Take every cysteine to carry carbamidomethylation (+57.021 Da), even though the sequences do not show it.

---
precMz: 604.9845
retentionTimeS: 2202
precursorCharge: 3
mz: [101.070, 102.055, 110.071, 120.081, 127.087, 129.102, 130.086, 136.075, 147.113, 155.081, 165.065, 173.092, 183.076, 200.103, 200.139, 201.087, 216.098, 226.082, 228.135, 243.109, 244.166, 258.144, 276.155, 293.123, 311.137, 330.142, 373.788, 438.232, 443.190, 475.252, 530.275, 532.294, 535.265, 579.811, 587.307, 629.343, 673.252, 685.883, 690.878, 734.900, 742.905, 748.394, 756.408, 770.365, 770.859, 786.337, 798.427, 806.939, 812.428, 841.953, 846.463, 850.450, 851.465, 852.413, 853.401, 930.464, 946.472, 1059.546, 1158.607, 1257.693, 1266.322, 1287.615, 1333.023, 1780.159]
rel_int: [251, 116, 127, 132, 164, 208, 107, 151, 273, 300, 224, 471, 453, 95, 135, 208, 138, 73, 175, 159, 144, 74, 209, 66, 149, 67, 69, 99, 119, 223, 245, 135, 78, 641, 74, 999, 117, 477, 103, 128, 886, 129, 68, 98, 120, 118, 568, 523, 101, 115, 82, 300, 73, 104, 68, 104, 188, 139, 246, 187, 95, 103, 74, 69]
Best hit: [+42.0106]-ASQNLVVLAREDAGAEK 99%
Calculated mass: 1811.9377 Da
Bonds covered: 11 of 16
From protein: Protein unc-45 homolog A (UNC45A, Q9H3U1)
Species: Homo sapiens
Neutral mass: 1811.932 Da
Identified fragments: y1 147.113, y2 276.155, y5 475.252, y9 946.472, y10 1059.546, y10 2+ 530.275, y11 1158.607, y11 2+ 579.811, y12 1257.693, y12 2+ 629.343, y13 2+ 685.883, y14 2+ 742.905, y15 2+ 806.939, y16 2+ 850.450, b2 201.087, b4 443.190, y1-H2O 129.102, y1-NH3 130.086, y2-H2O 258.144, y15-NH3 2+ 798.427, b2-H2O 183.076, b3-H2O 311.137, a2 173.092, int(AGA) 200.103, int(NL-CO) 200.139, int(SQ) 216.098, int(NL) 228.135, int(QN) 243.109, int(SQN) 330.142, imm Q 101.070, imm E 102.055

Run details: Taxon: Homo sapiens. Proteolysis: trypsin. Fragmentation | HCD.